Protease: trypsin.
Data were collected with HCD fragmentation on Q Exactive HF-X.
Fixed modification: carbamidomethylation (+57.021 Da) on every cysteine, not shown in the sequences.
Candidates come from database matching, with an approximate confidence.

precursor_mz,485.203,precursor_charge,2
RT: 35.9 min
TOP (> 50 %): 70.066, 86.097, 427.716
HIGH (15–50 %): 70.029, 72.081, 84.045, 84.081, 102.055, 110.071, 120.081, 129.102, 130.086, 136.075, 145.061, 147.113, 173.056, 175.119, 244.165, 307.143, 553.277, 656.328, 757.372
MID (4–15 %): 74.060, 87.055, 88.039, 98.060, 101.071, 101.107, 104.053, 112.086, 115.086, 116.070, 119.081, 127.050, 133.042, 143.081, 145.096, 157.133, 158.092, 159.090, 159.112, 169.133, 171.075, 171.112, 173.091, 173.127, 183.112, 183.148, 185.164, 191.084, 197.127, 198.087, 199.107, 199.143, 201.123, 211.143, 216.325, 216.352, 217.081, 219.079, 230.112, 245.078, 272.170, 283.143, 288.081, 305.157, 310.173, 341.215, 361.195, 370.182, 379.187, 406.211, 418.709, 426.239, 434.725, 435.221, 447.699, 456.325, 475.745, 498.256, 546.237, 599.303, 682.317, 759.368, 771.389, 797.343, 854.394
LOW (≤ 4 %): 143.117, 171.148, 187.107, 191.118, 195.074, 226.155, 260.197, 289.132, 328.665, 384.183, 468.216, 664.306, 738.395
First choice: N[+0.9840]GDEFVCK
Est. probability: 98%
Mods: deamidation on N1 | Elemental formula: C40H60N10O16S | Bond coverage: 6 of 7 | Neutral mass: 968.391 Da
Marked peaks: y1 at 147.113; y2 at 307.143; y3 at 406.211; y4 at 553.277; y5 at 682.317; y6 at 797.343; b2 at 173.056; b3 at 288.081; y1-18 at 129.102; y1-17 at 130.086; y2-18 at 289.132; y5-18 at 664.306; a1 at 88.039; a2 at 145.061; imm(V) at 72.081; imm(E-18) at 84.045; imm(K-17) at 84.081; imm(K) at 101.107; imm(E) at 102.055; imm(F) at 120.081; imm(C(cam)) at 133.042